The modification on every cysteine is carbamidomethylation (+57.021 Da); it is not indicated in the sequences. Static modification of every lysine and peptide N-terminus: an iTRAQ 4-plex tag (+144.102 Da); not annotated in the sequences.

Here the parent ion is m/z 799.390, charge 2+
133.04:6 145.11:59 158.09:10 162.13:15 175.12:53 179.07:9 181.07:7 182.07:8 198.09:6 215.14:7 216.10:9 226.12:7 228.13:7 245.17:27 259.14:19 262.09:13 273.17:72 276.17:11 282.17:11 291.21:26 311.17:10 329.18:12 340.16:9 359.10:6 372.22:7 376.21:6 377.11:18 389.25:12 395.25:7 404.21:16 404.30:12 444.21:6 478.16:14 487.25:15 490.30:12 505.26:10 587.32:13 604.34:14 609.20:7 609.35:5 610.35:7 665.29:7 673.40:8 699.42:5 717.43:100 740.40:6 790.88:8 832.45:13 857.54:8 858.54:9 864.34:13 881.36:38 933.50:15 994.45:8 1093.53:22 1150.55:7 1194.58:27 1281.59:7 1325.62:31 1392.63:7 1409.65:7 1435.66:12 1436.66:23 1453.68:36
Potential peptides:
1) QMTCTDINTLTR | near certain
Modified residues: only the fixed ones
Molecular formula: C61[13C]3H112N19[15N]O23S2
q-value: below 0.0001
Precursor neutral mass: 1596.765 Da
Order not fixed by the main ion series: none
Fragment ions: 133.04 (immonium C(cam)), 145.11 (tag ion), 158.09 (y1-NH3), 175.12 (y1), 198.09 (int(NT-H2O)), 215.14 (int(TL)), 216.10 (int(NT)), 228.13 (int(IN)), 245.17 (a1), 259.14 (y2-NH3), 262.09 (int(TC)), 273.17 (b1), 276.17 (y2), 311.17 (int(INT-H2O)), 329.18 (int(INT)), 359.10 (int(CTD-H2O)), 372.22 (y3-NH3), 376.21 (a2), 377.11 (int(CTD)), 389.25 (y3), 404.21 (b2), 444.21 (int(TDIN)), 478.16 (int(TCTD)), 487.25 (b3-H2O), 490.30 (y4), 505.26 (b3), 587.32 (y5-NH3), 604.34 (y5), 665.29 (b4), 699.42 (y6-H2O), 717.43 (y6), 790.88 (p-NH3^2+), 832.45 (y7), 864.34 (b6-NH3), 881.36 (b6), 933.50 (y8), 994.45 (b7), 1093.53 (y9), 1194.58 (y10), 1325.62 (y11)

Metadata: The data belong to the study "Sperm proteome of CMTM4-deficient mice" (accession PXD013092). Taxon: Mus musculus. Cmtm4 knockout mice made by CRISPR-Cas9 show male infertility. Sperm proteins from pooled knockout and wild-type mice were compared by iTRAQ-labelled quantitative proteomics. Digested with trypsin. Tandem mass spectra were obtained on Q Exactive.